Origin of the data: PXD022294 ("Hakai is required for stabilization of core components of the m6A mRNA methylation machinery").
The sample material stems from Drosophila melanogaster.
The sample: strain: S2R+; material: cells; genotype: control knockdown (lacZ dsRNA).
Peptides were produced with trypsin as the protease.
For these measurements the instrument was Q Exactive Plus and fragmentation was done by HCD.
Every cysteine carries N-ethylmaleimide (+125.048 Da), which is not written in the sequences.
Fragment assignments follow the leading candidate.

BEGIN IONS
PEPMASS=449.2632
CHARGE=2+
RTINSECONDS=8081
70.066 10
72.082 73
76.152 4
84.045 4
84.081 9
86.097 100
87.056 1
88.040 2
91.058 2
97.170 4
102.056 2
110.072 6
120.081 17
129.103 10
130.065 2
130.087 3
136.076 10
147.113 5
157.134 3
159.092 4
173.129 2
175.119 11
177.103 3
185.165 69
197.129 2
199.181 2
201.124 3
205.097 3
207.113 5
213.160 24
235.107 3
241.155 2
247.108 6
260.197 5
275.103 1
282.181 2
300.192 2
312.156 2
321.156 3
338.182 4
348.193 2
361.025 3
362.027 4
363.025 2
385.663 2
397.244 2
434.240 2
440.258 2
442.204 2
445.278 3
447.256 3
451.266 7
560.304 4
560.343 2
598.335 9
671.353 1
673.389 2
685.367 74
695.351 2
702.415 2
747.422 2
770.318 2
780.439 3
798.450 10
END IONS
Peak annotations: y1 (175.119) | y2 (338.182) | y3 (451.266) | y4 (598.335) | y5 (685.367) | y6 (798.450) | b2 (213.160) | b3 (300.192) | b4 (447.256) | b5 (560.343) | y2-NH3 (321.156) | y3-NH3 (434.240) | y6-H2O (780.439) | b3-H2O (282.181) | a2 (185.165) | precursor-H2O 2+ (440.258) | int LS-CO (173.129) | int LS (201.124) | int SF-CO (207.113) | int SF (235.107) | int LSF (348.193) | imm(V) (72.082) | imm(L/I) (86.097) | imm(F) (120.081) | imm(Y) (136.076)
Best candidate: VLSFLYR (confidence 99%)
Mods: none
Elemental formula: C44H68N10O10
Theoretical neutral mass: 896.5120 Da
Share of listed intensity explained: 77%
Backbone bonds with an ion: 6 of 6
Taxon: Drosophila melanogaster
Neutral mass: 896.512 Da
Order taken from the database: none